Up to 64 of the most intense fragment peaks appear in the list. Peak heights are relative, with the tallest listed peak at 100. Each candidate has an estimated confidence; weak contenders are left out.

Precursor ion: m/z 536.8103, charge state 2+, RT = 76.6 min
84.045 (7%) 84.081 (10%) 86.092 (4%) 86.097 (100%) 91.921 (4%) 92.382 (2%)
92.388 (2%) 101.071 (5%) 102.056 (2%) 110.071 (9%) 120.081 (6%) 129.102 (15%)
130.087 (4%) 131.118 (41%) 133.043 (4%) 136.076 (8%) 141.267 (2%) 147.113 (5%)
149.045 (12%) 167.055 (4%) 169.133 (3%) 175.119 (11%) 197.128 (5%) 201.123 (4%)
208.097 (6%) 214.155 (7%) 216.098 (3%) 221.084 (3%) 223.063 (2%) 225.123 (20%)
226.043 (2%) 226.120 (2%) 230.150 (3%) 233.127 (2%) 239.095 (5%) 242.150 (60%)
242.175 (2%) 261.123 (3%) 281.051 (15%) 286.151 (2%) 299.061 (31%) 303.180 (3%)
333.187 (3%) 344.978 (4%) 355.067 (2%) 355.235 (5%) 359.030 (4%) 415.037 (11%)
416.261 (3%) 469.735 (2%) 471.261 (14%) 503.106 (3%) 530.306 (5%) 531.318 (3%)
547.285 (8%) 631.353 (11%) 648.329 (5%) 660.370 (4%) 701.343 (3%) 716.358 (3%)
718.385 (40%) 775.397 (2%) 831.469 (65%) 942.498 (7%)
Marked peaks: 175.119 = y1+ +R, 303.180 = y2+ +Q, 416.261 = y3+ +L, 530.306 = y4+ +N, 631.353 = y5+ +T, 718.385 = y6+ +S, 831.469 = y7+ +I, 242.150 = b2+ +LQ, 355.235 = b3+ +I, 286.151 = y2-NH3+, 942.498 = y8-NH3+, 471.261 = y8-H2O++, 225.123 = b2-NH3+, 214.155 = a2+, 201.123 = IS internal, 216.098 = TN internal, 84.045 = imm Q-NH3, 86.097 = imm L/I, 101.071 = imm Q
First choice: LQISTNLQR
Confidence: 99%
Modifications: none
Monoisotopic mass: 1071.6037 Da
Precursor mass error: +2.2 ppm
Explained intensity: 57%
From protein: DNA repair protein RAD50 (RAD50, Q92878)
Location: 875-883
Order not shown by the fragments: L1-Q2

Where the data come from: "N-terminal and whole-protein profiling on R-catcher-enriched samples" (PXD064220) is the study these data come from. Sample source (organism): Homo sapiens. Experimental condition: material: cell line lysate, R-catcher-enriched proteins; treatment: R-catcher pull-down (N-terminal arginylation binder); extract: whole-protein tryptic digest, high-pH RPLC fractionated; fraction: high-pH fraction 05. The enzyme used for digestion was trypsin. Tandem mass spectra were obtained on Q Exactive by means of HCD fragmentation.